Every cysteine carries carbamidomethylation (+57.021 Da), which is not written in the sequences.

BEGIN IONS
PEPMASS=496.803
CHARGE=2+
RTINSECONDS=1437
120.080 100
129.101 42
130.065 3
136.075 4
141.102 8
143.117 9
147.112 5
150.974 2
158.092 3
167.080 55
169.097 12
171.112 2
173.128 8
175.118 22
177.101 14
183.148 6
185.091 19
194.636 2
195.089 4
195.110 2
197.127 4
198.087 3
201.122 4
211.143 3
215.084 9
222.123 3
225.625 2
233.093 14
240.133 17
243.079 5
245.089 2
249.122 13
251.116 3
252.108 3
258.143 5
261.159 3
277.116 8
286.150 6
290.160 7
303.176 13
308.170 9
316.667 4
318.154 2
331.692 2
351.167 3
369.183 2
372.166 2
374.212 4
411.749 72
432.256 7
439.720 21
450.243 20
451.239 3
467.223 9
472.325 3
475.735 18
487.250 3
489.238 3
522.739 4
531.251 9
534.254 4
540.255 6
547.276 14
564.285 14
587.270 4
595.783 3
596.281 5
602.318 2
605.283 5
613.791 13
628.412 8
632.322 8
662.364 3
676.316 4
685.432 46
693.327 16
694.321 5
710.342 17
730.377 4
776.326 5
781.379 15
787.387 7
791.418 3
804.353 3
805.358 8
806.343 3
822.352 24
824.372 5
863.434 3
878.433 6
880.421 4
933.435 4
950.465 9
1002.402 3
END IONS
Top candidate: AVHGGVALLR, 0.95
Modified residues: none
Monoisotopic mass: 991.5927 Da
Intensity explained: 19%
Residues the ladder does not order: A1-V2, G5-V6, A7-L9
Annotation: y1 175.118, y4 472.325, y6 628.412, y7 685.432, y8++ 411.749, b2 171.112, b3 308.170, y1-NH3 158.092, b3-H2O 290.160, a2 143.117

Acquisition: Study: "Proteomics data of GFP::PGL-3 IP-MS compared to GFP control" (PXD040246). Material from Caenorhabditis elegans was analysed. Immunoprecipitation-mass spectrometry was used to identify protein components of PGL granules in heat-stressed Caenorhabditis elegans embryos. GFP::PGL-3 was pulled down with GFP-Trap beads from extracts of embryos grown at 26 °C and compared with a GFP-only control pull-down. The digest was prepared with trypsin. Acquisition: HCD on Orbitrap Exploris 480.